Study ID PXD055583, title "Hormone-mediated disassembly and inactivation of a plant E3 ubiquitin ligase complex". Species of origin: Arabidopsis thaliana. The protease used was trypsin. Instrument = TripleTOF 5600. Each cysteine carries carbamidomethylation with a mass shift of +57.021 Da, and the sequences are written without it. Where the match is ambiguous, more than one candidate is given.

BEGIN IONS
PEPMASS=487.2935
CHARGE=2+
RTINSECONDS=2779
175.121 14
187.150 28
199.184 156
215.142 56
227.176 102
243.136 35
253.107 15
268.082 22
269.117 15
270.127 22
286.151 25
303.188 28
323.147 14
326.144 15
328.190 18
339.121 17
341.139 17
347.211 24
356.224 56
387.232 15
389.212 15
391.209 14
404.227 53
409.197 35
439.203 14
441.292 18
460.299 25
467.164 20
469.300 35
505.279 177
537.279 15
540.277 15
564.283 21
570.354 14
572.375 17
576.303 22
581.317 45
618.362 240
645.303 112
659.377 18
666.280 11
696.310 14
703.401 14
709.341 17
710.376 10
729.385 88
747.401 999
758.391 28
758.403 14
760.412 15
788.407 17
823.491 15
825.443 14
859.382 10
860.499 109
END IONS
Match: IIELTTQR
Confidence in the match: firm, 99%
Lower-ranked matches: -
Formula: C42H76N12O14 | Bonds covered: 6 of 7
Assignments:
175.121  y1
199.184  a2
215.142  internal LT
227.176  b2
243.136  internal IE
286.151  y2-NH3
356.224  b3
404.227  y3
469.300  b4
505.279  y4
570.354  b5
618.362  y5
729.385  y6-H2O
747.401  y6
860.499  y7